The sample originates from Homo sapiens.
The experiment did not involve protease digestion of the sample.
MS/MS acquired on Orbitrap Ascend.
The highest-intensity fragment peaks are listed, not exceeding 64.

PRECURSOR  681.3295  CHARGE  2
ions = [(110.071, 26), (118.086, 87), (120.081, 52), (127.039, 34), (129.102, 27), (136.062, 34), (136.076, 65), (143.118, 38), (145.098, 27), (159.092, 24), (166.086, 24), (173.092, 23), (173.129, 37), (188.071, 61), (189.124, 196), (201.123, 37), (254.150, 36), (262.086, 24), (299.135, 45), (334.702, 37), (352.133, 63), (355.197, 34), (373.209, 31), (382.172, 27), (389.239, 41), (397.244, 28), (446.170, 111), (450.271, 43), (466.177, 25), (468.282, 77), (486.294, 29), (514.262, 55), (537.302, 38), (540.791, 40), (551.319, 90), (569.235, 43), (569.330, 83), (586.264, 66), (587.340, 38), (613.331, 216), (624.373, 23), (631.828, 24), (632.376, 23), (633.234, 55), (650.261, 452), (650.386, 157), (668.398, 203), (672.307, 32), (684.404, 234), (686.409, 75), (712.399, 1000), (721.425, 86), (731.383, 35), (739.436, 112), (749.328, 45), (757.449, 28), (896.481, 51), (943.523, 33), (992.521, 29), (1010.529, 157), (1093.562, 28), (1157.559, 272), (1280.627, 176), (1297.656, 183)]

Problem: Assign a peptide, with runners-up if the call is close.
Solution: REVEVVPSNM[Oxidation]W
Estimated confidence: 0.99

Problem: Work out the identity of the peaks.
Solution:
159.092,imm. W
262.086,internal NM[Oxidation]
299.135,internal PSN
352.133,y2
446.170,internal PSNM[Oxidation]
466.177,y3
514.262,b4
586.264,y5-CH4SO
613.331,b5
633.234,y5-NH3
650.261,y5
684.404,a6
712.399,b6
749.328,y6
896.481,b8
992.521,b9-H2O
1010.529,b9
1093.562,b10-CH4SO
1157.559,b10

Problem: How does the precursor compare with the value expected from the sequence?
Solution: Computed m/z 681.3295, giving -0.1 ppm error.